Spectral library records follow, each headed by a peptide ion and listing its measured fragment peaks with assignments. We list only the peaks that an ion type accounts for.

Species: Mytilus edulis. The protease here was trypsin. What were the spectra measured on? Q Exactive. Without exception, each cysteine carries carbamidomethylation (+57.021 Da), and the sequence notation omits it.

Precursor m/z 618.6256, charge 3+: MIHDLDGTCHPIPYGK
129.10 | 27 = y1-H2O
130.09 | 13 = y1-NH3
136.08 | 16 = immonium Y
147.11 | 17 = y1
186.12 | 7 = y2-H2O
204.13 | 29 = y2
217.14 | 31 = a2
318.14 | 10 = int. PYG
364.18 | 5 = b3-H2O
366.18 | 6 = int. IHD
367.20 | 16 = y3
382.19 | 13 = b3
446.23 | 5 = y4-H2O
464.25 | 100 = y4
481.20 | 10 = int. HDLD
497.22 | 7 = b4
537.25 | 11 = y14+++
537.58 | 13 = y14+++ 13C
610.30 | 7 = b5
674.38 | 27 = y6
725.33 | 6 = b6
1043.42 | 6 = b9
Estimated probability: 99%

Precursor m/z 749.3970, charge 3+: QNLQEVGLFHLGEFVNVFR
175.12 | 7 = y1
225.10 | 7 = b2-H2O
226.08 | 7 = b2-NH3
242.15 | 5 = int. LQ
243.11 | 8 = b2
251.15 | 6 = int. HL
257.14 | 4 = int. FH-CO
258.11 | 4 = int. QE
285.13 | 6 = int. FH
339.17 | 21 = b3-NH3
356.19 | 5 = b3
455.24 | 4 = int. GLFH
535.30 | 5 = y4
575.30 | 4 = b10-NH3++
596.27 | 5 = b5-NH3
609.32 | 7 = y10++
751.37 | 7 = b7-H2O
767.91 | 5 = y13++
781.43 | 20 = y6
817.45 | 5 = y14++
817.96 | 6 = y14++ 13C
856.46 | 12 = b15++
864.46 | 7 = b8-H2O
881.97 | 7 = y15++
910.47 | 12 = y7
937.50 | 7 = y16-NH3++
967.50 | 100 = y8
1011.52 | 14 = b9-H2O
1080.58 | 66 = y9
1217.63 | 32 = y10
1364.71 | 19 = y11
1534.80 | 5 = y13
Estimated probability: 99%

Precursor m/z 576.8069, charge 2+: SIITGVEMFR
84.04 | 4 = immonium E-H2O
86.10 | 82 = immonium L/I
102.05 | 4 = immonium E
112.09 | 1 = immonium R-NH3
120.08 | 13 = immonium F
129.10 | 9 = int. GV-CO
157.10 | 9 = int. GV
158.09 | 5 = y1-NH3
159.08 | 1 = int. TG
173.13 | 100 = a2
175.12 | 17 = y1
187.14 | 11 = int. IT-CO
201.12 | 40 = b2
215.14 | 10 = int. IT
258.14 | 3 = int. TGV
286.14 | 4 = int. GVE
305.16 | 7 = y2-NH3
314.21 | 4 = b3
322.19 | 4 = y2
387.19 | 2 = int. TGVE
436.20 | 3 = y3-NH3
453.23 | 12 = y3
565.24 | 2 = y4-NH3
582.27 | 15 = y4
681.33 | 7 = y5
738.36 | 52 = y6
821.39 | 2 = y7-H2O
822.38 | 2 = y7-NH3
839.40 | 77 = y7
934.47 | 5 = y8-H2O
952.49 | 52 = y8
Estimated probability: 99%

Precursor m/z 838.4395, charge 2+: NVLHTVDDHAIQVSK
129.10 | 38 = y1-H2O
186.12 | 100 = a2
214.12 | 100 = b2
234.14 | 47 = y2
239.11 | 24 = int. HT
251.15 | 31 = int. LH
327.20 | 30 = b3
333.21 | 34 = y3
464.26 | 27 = b4
516.25 | 44 = b9++
551.76 | 55 = b10++
672.34 | 33 = b12++
722.87 | 38 = y13-H2O++
779.40 | 30 = b7
894.43 | 41 = b8
1212.61 | 99 = y11
1349.66 | 41 = y12
Estimated probability: 99%